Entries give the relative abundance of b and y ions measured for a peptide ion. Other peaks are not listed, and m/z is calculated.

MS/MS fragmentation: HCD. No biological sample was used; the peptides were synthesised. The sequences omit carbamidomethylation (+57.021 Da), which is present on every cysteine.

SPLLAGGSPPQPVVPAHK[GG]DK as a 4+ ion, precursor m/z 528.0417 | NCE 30
productMz:147.113, height:4, assignment:y1
productMz:185.092, height:6, assignment:b2
productMz:262.140, height:2, assignment:y2
productMz:298.176, height:15, assignment:b3
productMz:321.172, height:3, assignment:y4++
productMz:368.877, height:20, assignment:y9+++
productMz:405.217, height:28, assignment:y6++
productMz:411.260, height:12, assignment:b4
productMz:443.914, height:3, assignment:y11+++
productMz:454.751, height:22, assignment:y7++
productMz:476.265, height:42, assignment:y12+++
productMz:482.297, height:14, assignment:b5
productMz:504.278, height:12, assignment:y3
productMz:505.276, height:4, assignment:y13+++
productMz:539.319, height:4, assignment:b6
productMz:552.812, height:84, assignment:y9++
productMz:596.340, height:9, assignment:b7
productMz:641.337, height:12, assignment:y4
productMz:665.367, height:61, assignment:y11++
productMz:683.372, height:55, assignment:b8
productMz:712.374, height:6, assignment:y5
productMz:713.894, height:16, assignment:y12++
productMz:780.425, height:7, assignment:b9
productMz:809.426, height:100, assignment:y6
productMz:814.431, height:1, assignment:y15++
productMz:908.495, height:20, assignment:y7
productMz:1005.536, height:1, assignment:b11
productMz:1007.563, height:4, assignment:y8
productMz:1104.616, height:17, assignment:y9

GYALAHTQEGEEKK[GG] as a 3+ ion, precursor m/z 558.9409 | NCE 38
productMz:221.092, height:100, assignment:b2
productMz:261.156, height:67, assignment:y1
productMz:292.129, height:39, assignment:b3
productMz:324.172, height:2, assignment:y4++
productMz:389.251, height:53, assignment:y2
productMz:405.213, height:4, assignment:b4
productMz:518.293, height:24, assignment:y3
productMz:600.286, height:36, assignment:y9++
productMz:613.309, height:3, assignment:b6
productMz:635.805, height:17, assignment:y10++
productMz:647.336, height:14, assignment:y4
productMz:692.347, height:13, assignment:y11++
productMz:704.357, height:30, assignment:y5
productMz:714.357, height:2, assignment:b7
productMz:727.865, height:24, assignment:y12++
productMz:809.397, height:2, assignment:y13++
productMz:833.400, height:17, assignment:y6
productMz:842.416, height:1, assignment:b8
productMz:961.458, height:9, assignment:y7
productMz:971.458, height:2, assignment:b9
productMz:1028.480, height:3, assignment:b10
productMz:1062.506, height:33, assignment:y8
productMz:1199.565, height:5, assignment:y9
productMz:1270.602, height:3, assignment:y10

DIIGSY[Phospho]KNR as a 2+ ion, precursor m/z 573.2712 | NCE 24
productMz:175.119, height:5, assignment:y1
productMz:229.118, height:33, assignment:b2
productMz:289.162, height:3, assignment:y2
productMz:342.202, height:9, assignment:b3
productMz:399.224, height:2, assignment:b4
productMz:402.674, height:29, assignment:y6++
productMz:417.257, height:2, assignment:y3
productMz:459.216, height:100, assignment:y7++
productMz:515.758, height:18, assignment:y8++
productMz:660.286, height:6, assignment:y4
productMz:747.319, height:10, assignment:y5
productMz:804.340, height:62, assignment:y6
productMz:917.424, height:25, assignment:y7

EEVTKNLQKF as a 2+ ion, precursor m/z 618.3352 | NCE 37
productMz:166.086, height:11, assignment:y1
productMz:259.092, height:100, assignment:b2
productMz:294.181, height:71, assignment:y2
productMz:358.161, height:12, assignment:b3
productMz:389.235, height:3, assignment:y6++
productMz:422.240, height:22, assignment:y3
productMz:439.758, height:8, assignment:y7++
productMz:459.209, height:6, assignment:b4
productMz:489.293, height:7, assignment:y8++
productMz:535.324, height:7, assignment:y4
productMz:535.796, height:6, assignment:b9++
productMz:553.814, height:2, assignment:y9++
productMz:587.304, height:4, assignment:b5
productMz:649.367, height:21, assignment:y5
productMz:701.346, height:13, assignment:b6
productMz:777.462, height:19, assignment:y6
productMz:814.430, height:12, assignment:b7
productMz:878.509, height:35, assignment:y7
productMz:942.489, height:6, assignment:b8
productMz:977.578, height:15, assignment:y8
productMz:1106.620, height:2, assignment:y9

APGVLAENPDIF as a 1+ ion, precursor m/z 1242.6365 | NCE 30
productMz:169.097, height:7, assignment:b2
productMz:226.119, height:15, assignment:b3
productMz:279.170, height:11, assignment:y2
productMz:325.187, height:54, assignment:b4
productMz:438.271, height:100, assignment:b5
productMz:491.250, height:60, assignment:y4
productMz:509.308, height:47, assignment:b6
productMz:605.293, height:16, assignment:y5
productMz:638.351, height:73, assignment:b7
productMz:752.394, height:83, assignment:b8
productMz:805.373, height:3, assignment:y7
productMz:849.446, height:5, assignment:b9
productMz:918.457, height:4, assignment:y8
productMz:964.473, height:23, assignment:b10
productMz:1077.557, height:16, assignment:b11
productMz:1171.599, height:4, assignment:y11

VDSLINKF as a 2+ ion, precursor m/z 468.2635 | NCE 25
productMz:166.086, height:100, assignment:y1
productMz:215.103, height:55, assignment:b2
productMz:294.181, height:14, assignment:y2
productMz:302.135, height:15, assignment:b3
productMz:408.224, height:23, assignment:y3
productMz:415.219, height:7, assignment:b4
productMz:521.308, height:46, assignment:y4
productMz:528.303, height:3, assignment:b5
productMz:634.392, height:12, assignment:y5
productMz:721.424, height:83, assignment:y6
productMz:770.441, height:16, assignment:b7
productMz:836.451, height:61, assignment:y7

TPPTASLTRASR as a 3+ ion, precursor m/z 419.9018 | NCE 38
productMz:175.119, height:10, assignment:y1
productMz:199.108, height:14, assignment:b2
productMz:262.151, height:2, assignment:y2
productMz:333.188, height:4, assignment:y3
productMz:352.214, height:2, assignment:y6++
productMz:395.730, height:4, assignment:y7++
productMz:431.249, height:15, assignment:y8++
productMz:481.773, height:37, assignment:y9++
productMz:530.299, height:100, assignment:y10++
productMz:578.825, height:2, assignment:y11++
productMz:590.337, height:1, assignment:y5
productMz:790.453, height:2, assignment:y7
productMz:861.490, height:2, assignment:y8
productMz:962.538, height:2, assignment:y9

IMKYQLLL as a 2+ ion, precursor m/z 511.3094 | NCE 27
productMz:132.102, height:25, assignment:y1
productMz:245.132, height:12, assignment:b2
productMz:245.186, height:25, assignment:y2
productMz:332.678, height:4, assignment:b5++
productMz:373.227, height:3, assignment:b3
productMz:389.220, height:26, assignment:b6++
productMz:445.762, height:10, assignment:b7++
productMz:536.290, height:3, assignment:b4
productMz:664.349, height:24, assignment:b5
productMz:777.433, height:100, assignment:b6
productMz:890.517, height:33, assignment:b7
productMz:908.527, height:31, assignment:y7

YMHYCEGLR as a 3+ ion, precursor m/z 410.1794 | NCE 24
productMz:175.119, height:18, assignment:y1
productMz:288.203, height:7, assignment:y2
productMz:317.652, height:2, assignment:y5++
productMz:345.224, height:49, assignment:y3
productMz:399.184, height:3, assignment:y6++
productMz:432.170, height:24, assignment:b3
productMz:467.714, height:48, assignment:y7++
productMz:474.267, height:32, assignment:y4
productMz:533.234, height:100, assignment:y8++
productMz:595.233, height:5, assignment:b4
productMz:634.298, height:19, assignment:y5
productMz:755.264, height:5, assignment:b5
productMz:797.361, height:45, assignment:y6
productMz:934.420, height:5, assignment:y7

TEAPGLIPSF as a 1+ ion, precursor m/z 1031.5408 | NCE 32
productMz:166.086, height:3, assignment:y1
productMz:231.098, height:18, assignment:b2
productMz:253.118, height:15, assignment:y2
productMz:302.135, height:33, assignment:b3
productMz:350.171, height:100, assignment:y3
productMz:399.187, height:4, assignment:b4
productMz:456.209, height:16, assignment:b5
productMz:463.255, height:25, assignment:y4
productMz:569.293, height:90, assignment:b6
productMz:682.377, height:49, assignment:b7
productMz:730.413, height:16, assignment:y7
productMz:801.451, height:3, assignment:y8

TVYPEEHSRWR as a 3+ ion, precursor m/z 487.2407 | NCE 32
productMz:175.119, height:5, assignment:y1
productMz:201.123, height:17, assignment:b2
productMz:361.198, height:2, assignment:y2
productMz:371.199, height:6, assignment:y5++
productMz:435.720, height:9, assignment:y6++
productMz:500.241, height:7, assignment:y7++
productMz:548.768, height:77, assignment:y8++
productMz:630.299, height:100, assignment:y9++
productMz:679.834, height:5, assignment:y10++
productMz:741.390, height:1, assignment:y5

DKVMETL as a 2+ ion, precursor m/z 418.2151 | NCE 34
productMz:132.102, height:100, assignment:y1
productMz:233.150, height:36, assignment:y2
productMz:244.129, height:20, assignment:b2
productMz:343.198, height:26, assignment:b3
productMz:474.238, height:17, assignment:b4
productMz:603.281, height:14, assignment:b5
productMz:704.328, height:7, assignment:b6

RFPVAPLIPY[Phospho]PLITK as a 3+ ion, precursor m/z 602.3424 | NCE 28
productMz:147.113, height:3, assignment:y1
productMz:248.160, height:4, assignment:y2
productMz:286.171, height:2, assignment:b5++
productMz:334.698, height:20, assignment:b6++
productMz:391.240, height:2, assignment:b7++
productMz:456.236, height:100, assignment:y7++
productMz:500.298, height:2, assignment:b4
productMz:512.778, height:11, assignment:y8++
productMz:571.335, height:27, assignment:b5
productMz:781.472, height:59, assignment:b7
productMz:814.411, height:2, assignment:y6
productMz:894.556, height:35, assignment:b8
productMz:911.464, height:61, assignment:y7
productMz:1024.548, height:3, assignment:y8